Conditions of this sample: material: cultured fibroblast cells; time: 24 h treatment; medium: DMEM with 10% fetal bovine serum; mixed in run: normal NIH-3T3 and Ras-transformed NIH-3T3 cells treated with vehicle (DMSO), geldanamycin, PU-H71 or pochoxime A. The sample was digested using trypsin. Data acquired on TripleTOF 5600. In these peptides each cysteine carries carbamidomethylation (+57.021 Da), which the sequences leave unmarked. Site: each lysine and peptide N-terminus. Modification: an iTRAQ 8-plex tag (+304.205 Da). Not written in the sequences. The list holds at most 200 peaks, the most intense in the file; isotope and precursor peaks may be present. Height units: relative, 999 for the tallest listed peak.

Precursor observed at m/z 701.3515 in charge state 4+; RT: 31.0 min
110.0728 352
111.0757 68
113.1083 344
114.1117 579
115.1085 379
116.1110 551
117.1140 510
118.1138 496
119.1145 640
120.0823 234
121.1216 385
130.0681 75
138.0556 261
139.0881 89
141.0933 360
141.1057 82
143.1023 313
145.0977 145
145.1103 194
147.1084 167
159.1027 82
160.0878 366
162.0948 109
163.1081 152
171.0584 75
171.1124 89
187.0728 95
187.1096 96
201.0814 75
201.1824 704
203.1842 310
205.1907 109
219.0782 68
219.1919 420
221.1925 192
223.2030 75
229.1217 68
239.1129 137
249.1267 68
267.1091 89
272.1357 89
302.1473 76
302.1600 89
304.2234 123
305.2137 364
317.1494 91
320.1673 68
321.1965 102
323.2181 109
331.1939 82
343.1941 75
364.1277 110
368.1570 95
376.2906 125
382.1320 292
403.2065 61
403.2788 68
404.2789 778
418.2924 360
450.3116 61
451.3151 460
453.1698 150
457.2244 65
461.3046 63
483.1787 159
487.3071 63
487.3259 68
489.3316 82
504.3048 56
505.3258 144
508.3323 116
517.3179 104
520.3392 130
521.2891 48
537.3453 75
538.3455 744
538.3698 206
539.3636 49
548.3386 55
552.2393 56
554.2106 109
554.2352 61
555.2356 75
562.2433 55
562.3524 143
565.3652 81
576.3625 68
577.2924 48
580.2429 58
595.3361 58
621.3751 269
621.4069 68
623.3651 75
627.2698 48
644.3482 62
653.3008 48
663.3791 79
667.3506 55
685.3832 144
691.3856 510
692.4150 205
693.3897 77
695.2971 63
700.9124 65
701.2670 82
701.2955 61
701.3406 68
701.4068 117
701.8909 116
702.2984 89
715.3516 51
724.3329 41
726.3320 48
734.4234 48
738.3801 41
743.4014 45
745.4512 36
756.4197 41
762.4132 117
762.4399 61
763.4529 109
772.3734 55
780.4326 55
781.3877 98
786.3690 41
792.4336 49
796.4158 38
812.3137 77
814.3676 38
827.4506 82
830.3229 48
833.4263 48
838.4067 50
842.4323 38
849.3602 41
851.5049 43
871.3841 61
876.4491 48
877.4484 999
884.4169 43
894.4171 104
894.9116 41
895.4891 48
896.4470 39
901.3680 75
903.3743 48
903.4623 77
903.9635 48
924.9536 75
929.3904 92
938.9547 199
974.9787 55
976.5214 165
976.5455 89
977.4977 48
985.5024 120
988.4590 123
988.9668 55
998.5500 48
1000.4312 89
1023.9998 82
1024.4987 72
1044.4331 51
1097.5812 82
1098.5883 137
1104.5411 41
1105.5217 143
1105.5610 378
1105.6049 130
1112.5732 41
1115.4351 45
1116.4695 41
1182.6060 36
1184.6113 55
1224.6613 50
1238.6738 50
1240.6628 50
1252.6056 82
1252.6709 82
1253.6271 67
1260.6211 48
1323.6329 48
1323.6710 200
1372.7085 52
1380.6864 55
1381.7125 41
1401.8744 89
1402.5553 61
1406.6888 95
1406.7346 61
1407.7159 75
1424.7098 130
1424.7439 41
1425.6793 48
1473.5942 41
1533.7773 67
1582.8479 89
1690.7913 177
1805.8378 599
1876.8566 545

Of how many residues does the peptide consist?
It has 21 residues.

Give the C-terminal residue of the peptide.
Lysine [K].

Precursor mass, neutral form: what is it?
Computed: 2801.377 Da. Method: (m/z − 1.00728) × 4.

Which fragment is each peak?
451.3151 -> y1; 538.3455 -> y2; 685.3832 -> y3; 343.1941 -> y3++; 756.4197 -> y4; 827.4506 -> y5; 1112.5732 -> y8; 404.2789 -> b1; 505.3258 -> b2; 562.3524 -> b3; 691.3856 -> b4; 762.4132 -> b5; 877.4484 -> b6; 976.5214 -> b7; 1105.5610 -> b8; 1252.6056 -> b9; 1323.6710 -> b10; 1424.7098 -> b11; 781.3877 -> b12++; 1690.7913 -> b13; 1805.8378 -> b14; 1876.8566 -> b15; 938.9547 -> b15++; 988.4590 -> b16++; 1023.9998 -> b17++; 520.3392 -> y2-H2O; 692.4150 -> y4-CH4SO; 763.4529 -> y5-CH4SO; 487.3071 -> b2-H2O; 1406.6888 -> b11-H2O; 772.3734 -> b12-H2O++; 894.4171 -> b14-H2O++; 376.2906 -> a1; 171.1124 -> int AV; 219.0782 -> int AM[Oxidation]; 239.1129 -> int TH; 267.1091 -> int HE; 368.1570 -> int THE; 382.1320 -> int HED; 453.1698 -> int HEDA; 483.1787 -> int THED; 110.0728 -> H immonium; 113.1083 -> reporter ion; 114.1117 -> reporter ion; 115.1085 -> reporter ion; 116.1110 -> reporter ion; 117.1140 -> reporter ion; 118.1138 -> reporter ion; 119.1145 -> reporter ion; 121.1216 -> reporter ion; 111.0757 -> H immonium M+1; 894.9116 -> b14-H2O++ M+1; 988.9668 -> b16++ M+1; 1024.4987 -> b17++ M+1

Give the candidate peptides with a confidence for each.
VTGEADVEFATHEDAVAAM[Oxidation]SK
Assignment confidence: high

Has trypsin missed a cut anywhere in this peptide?
Count: 0.